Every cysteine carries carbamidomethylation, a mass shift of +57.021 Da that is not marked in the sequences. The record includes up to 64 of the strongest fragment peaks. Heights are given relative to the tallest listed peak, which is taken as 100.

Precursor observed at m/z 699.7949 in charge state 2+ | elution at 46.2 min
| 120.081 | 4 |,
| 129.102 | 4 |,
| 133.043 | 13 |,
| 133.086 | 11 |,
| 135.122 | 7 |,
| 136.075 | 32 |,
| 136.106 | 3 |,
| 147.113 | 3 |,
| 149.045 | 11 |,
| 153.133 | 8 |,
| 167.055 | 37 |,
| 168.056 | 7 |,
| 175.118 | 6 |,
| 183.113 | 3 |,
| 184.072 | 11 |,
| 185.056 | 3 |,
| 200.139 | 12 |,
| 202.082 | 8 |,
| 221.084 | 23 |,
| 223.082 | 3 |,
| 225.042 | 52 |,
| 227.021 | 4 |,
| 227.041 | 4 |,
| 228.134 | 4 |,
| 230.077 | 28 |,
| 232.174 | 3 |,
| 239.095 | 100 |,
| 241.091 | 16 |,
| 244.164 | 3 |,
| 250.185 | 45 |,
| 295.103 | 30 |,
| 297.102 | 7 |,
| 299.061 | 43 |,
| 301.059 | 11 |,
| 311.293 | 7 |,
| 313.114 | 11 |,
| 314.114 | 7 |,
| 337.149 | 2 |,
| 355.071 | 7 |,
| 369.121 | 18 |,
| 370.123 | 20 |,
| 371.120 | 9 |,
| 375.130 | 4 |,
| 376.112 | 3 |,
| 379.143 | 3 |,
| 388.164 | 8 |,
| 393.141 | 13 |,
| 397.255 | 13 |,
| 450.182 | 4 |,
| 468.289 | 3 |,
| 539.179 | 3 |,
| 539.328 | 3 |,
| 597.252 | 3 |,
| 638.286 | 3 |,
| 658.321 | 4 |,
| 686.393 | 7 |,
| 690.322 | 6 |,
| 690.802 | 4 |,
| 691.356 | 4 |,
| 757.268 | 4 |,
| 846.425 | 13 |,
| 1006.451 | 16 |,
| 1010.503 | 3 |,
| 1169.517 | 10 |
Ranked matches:
- NDYCCFAAFPK(+6.02) (99%)
Modified residues: a heavy SILAC label on K11
Formula: C56[13C]6H85N15O18S2
Calculated monoisotopic mass: 1397.5840 Da
Bond coverage: 9 of 10
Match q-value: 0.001
Taxon: Mus musculus
Observed mass: 1397.575 Da
Residues whose order the peaks leave open: N1-D2
Fragment ions: 120.081 [F immonium], 133.043 [C(cam) immonium], 135.122 [y1-H2O], 136.075 [Y immonium], 136.106 [y1-NH3], 153.133 [y1], 202.082 [a2], 230.077 [b2], 232.174 [y2-H2O], 250.185 [y2], 375.130 [b3-H2O], 376.112 [b3-NH3], 379.143 [int. CFA], 393.141 [b3], 397.255 [y3], 450.182 [int. CFAA], 468.289 [y4], 539.328 [y5], 686.393 [y6], 690.802 [prec-H2O++], 846.425 [y7], 1006.451 [y8], 1169.517 [y9]

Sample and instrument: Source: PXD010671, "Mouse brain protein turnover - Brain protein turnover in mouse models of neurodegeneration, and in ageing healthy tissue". Source organism: Mus musculus. Conditions of this sample: medium: heavy lysine (13C6-lysine) diet. Digestion protease: trypsin. Instrument and fragmentation method: Q Exactive, HCD.